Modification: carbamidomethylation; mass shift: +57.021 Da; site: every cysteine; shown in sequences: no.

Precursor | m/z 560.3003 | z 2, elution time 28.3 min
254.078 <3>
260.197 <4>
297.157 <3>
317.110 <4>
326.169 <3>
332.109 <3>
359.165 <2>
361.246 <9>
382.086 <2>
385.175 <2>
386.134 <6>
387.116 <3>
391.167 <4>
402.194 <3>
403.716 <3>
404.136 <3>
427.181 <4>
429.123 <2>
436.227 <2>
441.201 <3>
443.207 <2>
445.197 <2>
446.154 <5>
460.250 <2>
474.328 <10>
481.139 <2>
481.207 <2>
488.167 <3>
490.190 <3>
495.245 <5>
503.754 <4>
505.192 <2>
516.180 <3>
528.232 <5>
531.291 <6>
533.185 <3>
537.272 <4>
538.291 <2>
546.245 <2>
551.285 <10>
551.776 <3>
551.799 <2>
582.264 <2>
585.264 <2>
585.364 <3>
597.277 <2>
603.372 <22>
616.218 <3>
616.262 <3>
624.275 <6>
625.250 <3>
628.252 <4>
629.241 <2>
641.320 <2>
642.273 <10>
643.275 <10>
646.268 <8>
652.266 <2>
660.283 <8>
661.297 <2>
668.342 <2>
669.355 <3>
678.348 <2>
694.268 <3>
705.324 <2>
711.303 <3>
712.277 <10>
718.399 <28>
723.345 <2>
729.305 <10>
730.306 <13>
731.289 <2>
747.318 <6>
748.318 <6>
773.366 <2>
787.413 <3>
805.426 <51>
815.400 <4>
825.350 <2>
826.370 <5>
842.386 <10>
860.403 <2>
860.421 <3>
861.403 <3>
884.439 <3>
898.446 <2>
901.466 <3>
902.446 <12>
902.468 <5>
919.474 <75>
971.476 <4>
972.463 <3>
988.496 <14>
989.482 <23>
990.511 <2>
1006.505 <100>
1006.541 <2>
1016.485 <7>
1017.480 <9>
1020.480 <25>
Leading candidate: ISNSDELTIK - 50%; alternatively ISNSDEITIK - 50%
Peak labels for the leading candidate: {"y2": 260.197, "b3-H2O": 297.157, "NSD internal": 317.110, "SDE internal": 332.109, "y3": 361.246, "b4-NH3": 385.175, "NSDE internal": 446.154, "y4": 474.328, "y9-NH3(2+)": 495.245, "y9(2+)": 503.754, "y5-H2O": 585.364, "y5": 603.372, "b6-H2O": 628.252, "b6-NH3": 629.241, "b6": 646.268, "y6": 718.399, "y7-H2O": 787.413, "y7": 805.426, "b8-H2O": 842.386, "b8": 860.403, "y8-H2O": 901.466, "y8-NH3": 902.446, "y8": 919.474, "y9-H2O": 988.496, "y9-NH3": 989.482, "y9": 1006.505}

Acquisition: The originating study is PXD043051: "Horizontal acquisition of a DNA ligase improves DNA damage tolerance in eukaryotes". The sample was obtained from Adineta vaga. Recorded for this sample: material: whole animal soluble protein extract. The sample was digested using trypsin. MS/MS acquired on timsTOF Pro.